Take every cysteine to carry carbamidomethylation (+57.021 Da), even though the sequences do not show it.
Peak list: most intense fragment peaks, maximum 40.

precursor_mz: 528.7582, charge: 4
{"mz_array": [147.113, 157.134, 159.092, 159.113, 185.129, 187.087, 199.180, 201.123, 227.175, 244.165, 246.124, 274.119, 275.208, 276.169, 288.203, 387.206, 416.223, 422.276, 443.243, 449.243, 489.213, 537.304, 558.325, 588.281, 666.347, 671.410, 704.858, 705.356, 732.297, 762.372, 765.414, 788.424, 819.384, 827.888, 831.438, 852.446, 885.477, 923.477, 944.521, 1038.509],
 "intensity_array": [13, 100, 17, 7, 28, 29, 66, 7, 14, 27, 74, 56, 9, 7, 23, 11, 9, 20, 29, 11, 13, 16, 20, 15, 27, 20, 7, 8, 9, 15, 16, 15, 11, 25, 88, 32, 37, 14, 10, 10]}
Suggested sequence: AISWMDKNQDASVEDFKK, confident, 99%
PTMs: none | Calculated monoisotopic mass: 2110.9994 Da | Source protein: Endoplasmic reticulum chaperone BIP (NEMVEDRAFT_v1g216823, A7SSL5) | Taxon: Nematostella vectensis
Annotation:
  147.113 y1
  275.208 y2
  422.276 y3
  537.304 y4
  666.347 y5
  765.414 y6
  852.446 y7
  923.477 y8
  1038.509 y9
  704.858 y12++
  762.372 y13++
  827.888 y14++
  185.129 b2
  819.384 y14-NH3++
  157.134 a2
  244.165 a3
  201.123 internal IS
  246.124 internal SW-CO
  274.119 internal SW
  276.169 internal FK
  489.213 internal MDKN
  159.092 imm. W
  705.356 y12++ 13C
Looks chimeric with: IICLSQVPK [z=2] - b2 227.175, b3 387.206, y5 558.325, y6 671.410, y7 831.438, y8 944.521

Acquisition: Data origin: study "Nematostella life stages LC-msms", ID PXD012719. Organism of origin: Nematostella vectensis. Proteolytic enzyme: trypsin. Which instrument and fragmentation? Q Exactive and HCD.